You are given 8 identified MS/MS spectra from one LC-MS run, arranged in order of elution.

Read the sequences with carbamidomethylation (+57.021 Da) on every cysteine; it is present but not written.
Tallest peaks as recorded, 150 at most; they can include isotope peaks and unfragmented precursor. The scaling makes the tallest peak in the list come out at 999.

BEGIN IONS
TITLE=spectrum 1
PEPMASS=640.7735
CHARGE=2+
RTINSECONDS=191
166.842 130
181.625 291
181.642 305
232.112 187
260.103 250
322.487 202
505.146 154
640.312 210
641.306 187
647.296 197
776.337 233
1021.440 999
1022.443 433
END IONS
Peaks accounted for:
232.112  a2
260.103  b2
647.296  y6
776.337  y7
1021.440  y10
1022.443  y10 iso1
Peptide call: VCGSTEGENAEK, strong

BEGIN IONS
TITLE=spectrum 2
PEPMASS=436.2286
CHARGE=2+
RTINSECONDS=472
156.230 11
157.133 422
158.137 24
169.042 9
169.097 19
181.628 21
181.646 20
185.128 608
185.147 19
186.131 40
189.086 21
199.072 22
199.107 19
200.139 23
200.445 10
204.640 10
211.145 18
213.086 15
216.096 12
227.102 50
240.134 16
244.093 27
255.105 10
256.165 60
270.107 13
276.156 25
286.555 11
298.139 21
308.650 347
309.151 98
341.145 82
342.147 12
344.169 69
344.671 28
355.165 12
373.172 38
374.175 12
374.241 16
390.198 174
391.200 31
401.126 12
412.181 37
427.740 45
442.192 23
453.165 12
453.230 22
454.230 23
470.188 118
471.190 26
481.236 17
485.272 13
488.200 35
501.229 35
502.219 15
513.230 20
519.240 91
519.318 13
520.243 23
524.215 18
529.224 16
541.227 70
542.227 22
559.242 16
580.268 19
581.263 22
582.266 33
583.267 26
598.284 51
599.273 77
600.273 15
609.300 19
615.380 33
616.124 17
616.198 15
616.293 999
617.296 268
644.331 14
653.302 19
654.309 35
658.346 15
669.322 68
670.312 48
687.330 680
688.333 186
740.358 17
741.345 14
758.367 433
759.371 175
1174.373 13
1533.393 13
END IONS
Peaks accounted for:
157.133  a2
158.137  a2 iso1
169.097  int AP
185.128  b2
186.131  b2 iso1
199.107  int PE-CO
216.096  int EN-CO
227.102  int PE
240.134  int AAP
244.093  int EN
256.165  b3
276.156  y2
298.139  int APE
308.650  y5++
309.151  y5++ iso1
341.145  int PEN
342.147  int PEN iso1
344.169  y6++
344.671  y6++ iso1
373.172  y3-NH3
374.175  y3-NH3 iso1
390.198  y3
391.200  y3 iso1
412.181  int APEN
470.188  int PENE
471.190  int PENE iso1
501.229  y4-H2O
502.219  y4-NH3
519.240  y4
520.243  y4 iso1
598.284  y5-H2O
599.273  y5-NH3
600.273  y5-NH3 iso1
616.293  y5
617.296  y5 iso1
669.322  y6-H2O
687.330  y6
688.333  y6 iso1
740.358  y7-H2O
741.345  y7-NH3
758.367  y7
759.371  y7 iso1
Peptide call: LAAPENEK, strong

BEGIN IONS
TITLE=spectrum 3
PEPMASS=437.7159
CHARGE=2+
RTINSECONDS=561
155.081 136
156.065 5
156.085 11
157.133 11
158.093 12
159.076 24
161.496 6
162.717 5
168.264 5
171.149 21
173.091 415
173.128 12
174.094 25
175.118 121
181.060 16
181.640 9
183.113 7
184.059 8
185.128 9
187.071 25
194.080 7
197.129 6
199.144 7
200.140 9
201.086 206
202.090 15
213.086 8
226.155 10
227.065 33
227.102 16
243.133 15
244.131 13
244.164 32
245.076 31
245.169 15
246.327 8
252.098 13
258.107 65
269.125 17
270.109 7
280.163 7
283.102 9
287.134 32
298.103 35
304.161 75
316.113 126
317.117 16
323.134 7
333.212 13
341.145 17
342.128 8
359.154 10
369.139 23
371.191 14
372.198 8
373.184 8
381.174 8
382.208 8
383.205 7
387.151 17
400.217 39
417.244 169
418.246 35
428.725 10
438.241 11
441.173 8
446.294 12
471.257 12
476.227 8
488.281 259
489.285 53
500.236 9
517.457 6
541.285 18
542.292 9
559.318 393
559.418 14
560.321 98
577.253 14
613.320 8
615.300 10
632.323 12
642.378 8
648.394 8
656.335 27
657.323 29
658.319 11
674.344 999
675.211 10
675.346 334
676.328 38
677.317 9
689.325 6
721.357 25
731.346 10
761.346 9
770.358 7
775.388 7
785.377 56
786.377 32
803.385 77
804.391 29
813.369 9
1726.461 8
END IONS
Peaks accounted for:
157.133  int AL-CO
158.093  y1-NH3
159.076  int DA-CO
173.091  a2
174.094  a2 iso1
175.118  y1
185.128  int AL
187.071  int DA
201.086  b2
202.090  b2 iso1
227.065  int ED-H2O
243.133  int LE
245.076  int ED
258.107  int DAA
280.163  y5++
287.134  y2-NH3
298.103  b3-H2O
304.161  y2
316.113  b3
317.117  b3 iso1
359.154  a4
369.139  b4-H2O
371.191  int DAAL
387.151  b4
400.217  y3-NH3
417.244  y3
418.246  y3 iso1
471.257  y4-NH3
488.281  y4
489.285  y4 iso1
559.318  y5
560.321  y5 iso1
656.335  y6-H2O
657.323  y6-NH3
674.344  y6
675.346  y6 iso1
785.377  y7-H2O
786.377  y7-H2O iso1
803.385  y7
804.391  y7 iso1
Peptide call: AEDAALER, very strong
Another precursor seems to contribute: VVVEEGSR, 2+, precursor 437.73. Ions: b2 199.144, y5 577.253, b6 613.320, y6 676.328, y7 775.388

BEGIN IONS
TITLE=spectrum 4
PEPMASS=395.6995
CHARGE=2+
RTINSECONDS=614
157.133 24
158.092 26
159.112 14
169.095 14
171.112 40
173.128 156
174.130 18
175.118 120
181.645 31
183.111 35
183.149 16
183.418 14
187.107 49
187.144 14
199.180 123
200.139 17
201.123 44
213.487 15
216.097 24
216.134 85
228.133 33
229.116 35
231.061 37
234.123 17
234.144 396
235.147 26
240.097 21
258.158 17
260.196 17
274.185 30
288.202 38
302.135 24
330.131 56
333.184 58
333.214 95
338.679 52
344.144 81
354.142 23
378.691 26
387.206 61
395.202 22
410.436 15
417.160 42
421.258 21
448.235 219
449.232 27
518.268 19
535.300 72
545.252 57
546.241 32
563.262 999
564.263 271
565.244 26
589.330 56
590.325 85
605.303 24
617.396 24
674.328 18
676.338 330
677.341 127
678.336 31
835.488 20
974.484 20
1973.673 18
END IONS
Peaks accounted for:
159.112  int VS-CO
169.095  int VS-H2O
171.112  int GL
187.107  int VS
200.139  a3
201.123  int LD-CO
216.134  y2-H2O
228.133  b3
229.116  int LD
231.061  int DD
234.144  y2
235.147  y2 iso1
302.135  int DVS
330.131  int DDV
333.214  y3
338.679  y6++
344.144  int LDD
417.160  int DDVS
448.235  y4
545.252  y5-H2O
546.241  y5-NH3
563.262  y5
564.263  y5 iso1
676.338  y6
677.341  y6 iso1
Peptide call: GGLDDVSK, very strong

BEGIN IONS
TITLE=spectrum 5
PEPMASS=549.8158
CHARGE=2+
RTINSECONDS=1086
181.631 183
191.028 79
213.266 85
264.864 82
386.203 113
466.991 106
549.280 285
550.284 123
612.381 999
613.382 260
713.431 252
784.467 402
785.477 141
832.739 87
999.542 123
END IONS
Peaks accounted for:
386.203  b4
612.381  y6
613.382  y6 iso1
713.431  y7
784.467  y8
785.477  y8 iso1
Peptide call: VSQATPVIAGR, strong

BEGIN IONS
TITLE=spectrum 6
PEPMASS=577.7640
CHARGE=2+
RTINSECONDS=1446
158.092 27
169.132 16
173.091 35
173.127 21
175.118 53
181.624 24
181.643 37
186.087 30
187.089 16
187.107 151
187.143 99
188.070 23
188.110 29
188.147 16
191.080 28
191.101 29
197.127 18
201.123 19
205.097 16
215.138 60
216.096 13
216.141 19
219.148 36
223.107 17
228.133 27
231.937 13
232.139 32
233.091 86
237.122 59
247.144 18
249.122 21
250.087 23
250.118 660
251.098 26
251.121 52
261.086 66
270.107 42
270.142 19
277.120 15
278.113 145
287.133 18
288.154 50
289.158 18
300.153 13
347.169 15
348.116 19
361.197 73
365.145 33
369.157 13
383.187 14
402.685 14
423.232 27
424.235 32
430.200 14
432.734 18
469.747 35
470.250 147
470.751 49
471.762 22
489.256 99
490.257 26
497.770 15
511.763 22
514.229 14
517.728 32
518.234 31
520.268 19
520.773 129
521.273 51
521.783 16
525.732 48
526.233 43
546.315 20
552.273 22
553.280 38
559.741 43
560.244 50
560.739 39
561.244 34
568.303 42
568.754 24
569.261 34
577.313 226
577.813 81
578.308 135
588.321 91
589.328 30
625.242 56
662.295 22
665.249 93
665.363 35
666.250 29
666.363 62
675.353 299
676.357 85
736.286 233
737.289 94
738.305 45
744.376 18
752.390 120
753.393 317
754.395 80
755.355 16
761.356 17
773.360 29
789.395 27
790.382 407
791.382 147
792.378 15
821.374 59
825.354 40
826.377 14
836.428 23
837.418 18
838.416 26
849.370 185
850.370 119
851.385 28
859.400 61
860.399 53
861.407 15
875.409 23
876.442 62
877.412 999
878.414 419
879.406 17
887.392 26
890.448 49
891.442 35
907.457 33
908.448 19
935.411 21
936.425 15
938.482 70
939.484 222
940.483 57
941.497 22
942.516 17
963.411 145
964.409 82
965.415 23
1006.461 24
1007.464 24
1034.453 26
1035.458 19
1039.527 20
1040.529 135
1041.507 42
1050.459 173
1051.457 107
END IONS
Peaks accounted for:
158.092  y1-NH3
175.118  y1
251.098  a2
261.086  b2-H2O
348.116  b3-H2O
361.197  y2
430.200  y7-NH3++
489.256  y3
490.257  y3 iso1
568.754  p-H2O++
588.321  y4
589.328  y4 iso1
675.353  y5
676.357  y5 iso1
789.395  y6
859.400  y7-NH3
860.399  y7-NH3 iso1
861.407  y7-NH3 iso2
876.442  y7
Peptide call: DYSNSVQWR, strong

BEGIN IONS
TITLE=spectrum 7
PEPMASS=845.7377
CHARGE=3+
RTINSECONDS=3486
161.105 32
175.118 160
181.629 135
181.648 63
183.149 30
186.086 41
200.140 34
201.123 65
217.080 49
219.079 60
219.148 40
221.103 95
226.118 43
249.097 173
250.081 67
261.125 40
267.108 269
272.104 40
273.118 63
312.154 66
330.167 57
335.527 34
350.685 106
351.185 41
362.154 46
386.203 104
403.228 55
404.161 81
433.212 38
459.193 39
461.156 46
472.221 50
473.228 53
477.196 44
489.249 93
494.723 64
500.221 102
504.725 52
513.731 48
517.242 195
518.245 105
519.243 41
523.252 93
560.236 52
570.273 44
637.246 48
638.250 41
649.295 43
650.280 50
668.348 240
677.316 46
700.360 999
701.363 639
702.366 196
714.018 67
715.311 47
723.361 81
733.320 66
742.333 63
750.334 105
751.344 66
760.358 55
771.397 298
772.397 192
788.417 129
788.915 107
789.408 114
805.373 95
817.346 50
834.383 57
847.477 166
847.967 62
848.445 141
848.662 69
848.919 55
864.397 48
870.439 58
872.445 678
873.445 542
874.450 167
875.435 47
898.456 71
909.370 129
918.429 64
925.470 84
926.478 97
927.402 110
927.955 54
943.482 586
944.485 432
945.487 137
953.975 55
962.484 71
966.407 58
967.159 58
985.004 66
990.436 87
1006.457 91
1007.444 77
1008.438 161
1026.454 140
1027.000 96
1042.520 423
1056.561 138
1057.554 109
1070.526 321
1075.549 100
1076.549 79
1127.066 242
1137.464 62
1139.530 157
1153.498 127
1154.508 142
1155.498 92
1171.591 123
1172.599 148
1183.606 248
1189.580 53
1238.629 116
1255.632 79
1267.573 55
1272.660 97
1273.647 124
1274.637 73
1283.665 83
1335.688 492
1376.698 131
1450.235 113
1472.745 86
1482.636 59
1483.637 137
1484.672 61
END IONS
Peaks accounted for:
175.118  y1
219.079  b2
272.104  b3-H2O
273.118  y2-NH3
312.154  int ISE-H2O
330.167  int ISE
350.685  y6++
351.185  y6++ iso1
386.203  y7++
403.228  y3
404.161  b4
489.249  a5
500.221  b5-NH3
517.242  b5
518.245  b5 iso1
519.243  b5 iso2
700.360  y6
701.363  y6 iso1
702.366  y6 iso2
715.311  b7-H2O
733.320  b7
771.397  y7
772.397  y7 iso1
817.346  b8-NH3
1006.457  b10
Peptide call: MSANISETTAMITDIANAPAEIDR, strong

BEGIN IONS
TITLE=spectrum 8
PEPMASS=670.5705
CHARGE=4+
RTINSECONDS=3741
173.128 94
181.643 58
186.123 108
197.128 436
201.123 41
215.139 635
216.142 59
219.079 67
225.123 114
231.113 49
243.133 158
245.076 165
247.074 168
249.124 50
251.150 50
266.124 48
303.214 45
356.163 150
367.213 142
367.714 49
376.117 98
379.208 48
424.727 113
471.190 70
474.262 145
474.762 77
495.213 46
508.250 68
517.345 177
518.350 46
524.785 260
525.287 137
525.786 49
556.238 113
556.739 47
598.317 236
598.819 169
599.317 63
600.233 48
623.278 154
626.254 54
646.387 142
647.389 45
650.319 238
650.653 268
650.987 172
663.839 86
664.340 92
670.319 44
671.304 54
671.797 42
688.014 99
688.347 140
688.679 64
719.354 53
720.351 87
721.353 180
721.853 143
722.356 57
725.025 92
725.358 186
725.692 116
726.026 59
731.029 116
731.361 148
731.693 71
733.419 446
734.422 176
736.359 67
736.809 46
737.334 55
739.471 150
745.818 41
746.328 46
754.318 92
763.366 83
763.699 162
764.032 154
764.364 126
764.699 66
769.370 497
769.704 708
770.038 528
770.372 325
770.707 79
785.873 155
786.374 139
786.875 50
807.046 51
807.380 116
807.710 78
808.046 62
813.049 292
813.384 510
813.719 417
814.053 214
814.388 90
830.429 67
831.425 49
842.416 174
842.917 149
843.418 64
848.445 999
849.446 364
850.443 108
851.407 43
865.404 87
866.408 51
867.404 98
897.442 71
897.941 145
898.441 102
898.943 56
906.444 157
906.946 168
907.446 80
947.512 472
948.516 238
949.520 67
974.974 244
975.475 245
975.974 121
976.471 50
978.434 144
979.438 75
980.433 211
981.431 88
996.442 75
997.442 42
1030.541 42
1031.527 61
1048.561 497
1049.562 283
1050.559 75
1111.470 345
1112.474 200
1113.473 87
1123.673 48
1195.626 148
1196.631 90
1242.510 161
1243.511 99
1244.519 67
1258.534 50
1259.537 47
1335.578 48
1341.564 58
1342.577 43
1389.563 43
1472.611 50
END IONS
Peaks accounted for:
173.128  int TV-CO
201.123  int TV
215.139  a2
216.142  a2 iso1
219.079  int MD-CO
225.123  b2-H2O
231.113  int FT-H2O
243.133  b2
245.076  int DE
247.074  int MD
249.124  int FT
251.150  int IH
266.124  int HQ
303.214  y2
356.163  b3-H2O
367.213  y6++
367.714  y6++ iso1
376.117  int MDE
379.208  int IHQ
424.727  y7++
471.190  b4-H2O
474.262  y8++
474.762  y8++ iso1
508.250  int EIHQ
517.345  y4
518.350  y4 iso1
524.785  y9++
525.287  y9++ iso1
525.786  y9++ iso2
598.317  y10++
598.819  y10++ iso1
599.317  y10++ iso2
600.233  b5-H2O
646.387  y5
647.389  y5 iso1
650.319  y16+++
650.653  y16+++ iso1
650.987  y16+++ iso2
663.839  y11++
664.340  y11++ iso1
688.014  y17+++
688.347  y17+++ iso1
688.679  y17+++ iso2
721.353  y12++
721.853  y12++ iso1
722.356  y12++ iso2
731.029  y18+++
731.361  y18+++ iso1
731.693  y18+++ iso2
733.419  y6
734.422  y6 iso1
769.370  y19+++
769.704  y19+++ iso1
770.038  y19+++ iso2
770.372  y19+++ iso3
785.873  y13++
786.374  y13++ iso1
786.875  y13++ iso2
813.049  y20+++
813.384  y20+++ iso1
813.719  y20+++ iso2
814.053  y20+++ iso3
830.429  y7-H2O
831.425  y7-H2O iso1
842.416  y14++
842.917  y14++ iso1
843.418  y14++ iso2
848.445  y7
849.446  y7 iso1
850.443  y7 iso2
897.442  y15-H2O++
897.941  y15-H2O++ iso1
898.441  y15-H2O++ iso2
898.943  y15-H2O++ iso3
906.444  y15++
906.946  y15++ iso1
907.446  y15++ iso2
947.512  y8
948.516  y8 iso1
949.520  y8 iso2
974.974  y16++
975.475  y16++ iso1
975.974  y16++ iso2
976.471  y16++ iso3
978.434  b8-H2O
979.438  b8-H2O iso1
996.442  b8
997.442  b8 iso1
1048.561  y9
1049.562  y9 iso1
1050.559  y9 iso2
1195.626  y10
1196.631  y10 iso1
1335.578  b11-H2O
Peptide call: ELMDEIHQLEDMFTVDSETLRK, very strong

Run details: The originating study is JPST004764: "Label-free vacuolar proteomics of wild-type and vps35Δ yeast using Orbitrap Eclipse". Source species: Saccharomyces cerevisiae. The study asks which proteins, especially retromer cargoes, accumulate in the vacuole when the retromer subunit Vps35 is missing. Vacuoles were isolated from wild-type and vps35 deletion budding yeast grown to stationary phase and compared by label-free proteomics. The sample: strain: BY4741; material: isolated vacuoles; genotype: vps35 deletion; time: stationary phase. The enzyme used for digestion was trypsin. Spectra were acquired by HCD fragmentation; the instrument was Orbitrap Eclipse.